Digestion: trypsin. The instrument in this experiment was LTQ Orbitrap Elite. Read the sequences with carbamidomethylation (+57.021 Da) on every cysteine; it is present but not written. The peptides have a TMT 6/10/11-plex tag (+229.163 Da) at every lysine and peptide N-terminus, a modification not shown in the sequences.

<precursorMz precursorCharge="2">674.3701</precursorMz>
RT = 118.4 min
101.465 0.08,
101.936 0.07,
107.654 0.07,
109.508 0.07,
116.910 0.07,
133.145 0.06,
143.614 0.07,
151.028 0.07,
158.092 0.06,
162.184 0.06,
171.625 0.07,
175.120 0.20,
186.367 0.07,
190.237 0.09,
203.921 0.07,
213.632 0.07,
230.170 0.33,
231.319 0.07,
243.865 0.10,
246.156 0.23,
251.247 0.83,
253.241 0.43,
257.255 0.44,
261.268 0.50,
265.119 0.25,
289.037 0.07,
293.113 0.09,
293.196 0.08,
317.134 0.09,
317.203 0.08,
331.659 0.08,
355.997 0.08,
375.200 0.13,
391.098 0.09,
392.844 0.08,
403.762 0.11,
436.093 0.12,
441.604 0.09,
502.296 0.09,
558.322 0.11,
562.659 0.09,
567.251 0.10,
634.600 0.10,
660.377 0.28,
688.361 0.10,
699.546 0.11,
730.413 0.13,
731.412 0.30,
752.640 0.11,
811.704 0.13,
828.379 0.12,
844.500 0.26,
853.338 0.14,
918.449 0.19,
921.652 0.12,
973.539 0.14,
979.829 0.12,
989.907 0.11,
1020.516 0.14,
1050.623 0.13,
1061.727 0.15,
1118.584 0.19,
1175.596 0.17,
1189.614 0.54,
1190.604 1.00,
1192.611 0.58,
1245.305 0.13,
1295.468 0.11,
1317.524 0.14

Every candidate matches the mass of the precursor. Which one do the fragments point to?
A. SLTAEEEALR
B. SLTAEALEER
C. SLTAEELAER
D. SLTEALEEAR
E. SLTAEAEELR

Option D, SLTEALEEAR.

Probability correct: 99%
Matched peaks: 158.092 = y1-NH3 | 175.120 = y1 | 230.170 = whole tag | 246.156 = y2 | 317.203 = b1 | 375.200 = y3 | 660.377 = b4 | 688.361 = y6 | 731.412 = b5 | 844.500 = b6 | 918.449 = y8 | 973.539 = b7